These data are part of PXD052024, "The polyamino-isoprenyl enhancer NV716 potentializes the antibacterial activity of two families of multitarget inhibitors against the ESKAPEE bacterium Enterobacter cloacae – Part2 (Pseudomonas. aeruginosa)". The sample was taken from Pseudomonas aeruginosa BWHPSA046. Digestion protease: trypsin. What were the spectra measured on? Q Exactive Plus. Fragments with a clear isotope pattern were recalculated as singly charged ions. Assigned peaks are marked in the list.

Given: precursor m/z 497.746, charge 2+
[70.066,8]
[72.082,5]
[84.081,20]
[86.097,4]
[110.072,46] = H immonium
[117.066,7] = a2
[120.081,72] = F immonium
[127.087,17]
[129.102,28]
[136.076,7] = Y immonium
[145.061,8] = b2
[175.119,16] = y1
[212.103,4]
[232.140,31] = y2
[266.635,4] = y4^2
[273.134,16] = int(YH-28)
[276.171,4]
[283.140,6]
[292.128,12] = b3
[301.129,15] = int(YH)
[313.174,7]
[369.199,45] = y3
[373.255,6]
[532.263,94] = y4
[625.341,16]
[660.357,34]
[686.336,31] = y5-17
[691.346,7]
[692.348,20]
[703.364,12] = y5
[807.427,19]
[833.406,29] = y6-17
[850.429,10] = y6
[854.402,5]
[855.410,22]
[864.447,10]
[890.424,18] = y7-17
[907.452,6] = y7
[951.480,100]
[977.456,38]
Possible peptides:
1) SGFK(carb)YHGR, 90%
Modifications: carbamylation on K4 | Molecular formula: C44H63N15O12 | Theoretical neutral mass: 993.4781 Da | Explained intensity: 56% | Bond coverage: 7 of 7 | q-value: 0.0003 | Source protein: Large ribosomal subunit protein uL18 (rplR, Q9HWF1) | Position in protein: 94-101 | Taxon: Pseudomonas aeruginosa | Stretches of unproven order: none